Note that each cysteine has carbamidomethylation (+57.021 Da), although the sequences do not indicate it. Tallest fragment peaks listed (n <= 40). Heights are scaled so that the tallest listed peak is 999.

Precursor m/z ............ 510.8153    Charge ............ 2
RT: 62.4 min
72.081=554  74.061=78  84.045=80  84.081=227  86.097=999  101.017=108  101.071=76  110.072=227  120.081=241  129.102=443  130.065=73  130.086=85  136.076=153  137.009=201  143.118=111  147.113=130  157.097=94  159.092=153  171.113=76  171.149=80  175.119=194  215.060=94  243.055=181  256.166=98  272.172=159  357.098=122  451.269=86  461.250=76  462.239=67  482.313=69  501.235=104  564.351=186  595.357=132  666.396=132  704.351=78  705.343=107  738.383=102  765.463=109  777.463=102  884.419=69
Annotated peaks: y1 147.11, y5 595.36, y6 666.40, y7 765.46, b2 157.10, b3 256.17, y1-NH3 130.09, a2 129.10, internal VA-CO 143.12, internal VA 171.11, immonium V 72.08, immonium T 74.06, immonium K-NH3 84.08, immonium L/I 86.10, immonium H 110.07
Rank 1: GVVVAPHTLK [secure]
PTMs: none; Elemental formula: C47H81N13O12; Calculated monoisotopic mass: 1019.6128 Da; Mass error: +3.2 ppm; Matched intensity: 54%; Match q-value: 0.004; Protein: Large ribosomal subunit protein bL9m (MRPL9, Q9BYD2); Residues: 198-207; Taxon: Homo sapiens; Observed mass: 1019.616 Da; Termini: one end was not made by the enzyme; Residues whose order the peaks leave open: G1-V2, P6-L9

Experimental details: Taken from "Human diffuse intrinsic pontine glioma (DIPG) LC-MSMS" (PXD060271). The sample was taken from Homo sapiens. Recorded for this sample: material: cells; extract: anti-Flag immunoprecipitation. Enzymatic digestion was performed using trypsin. Data were collected with HCD fragmentation on Q Exactive HF.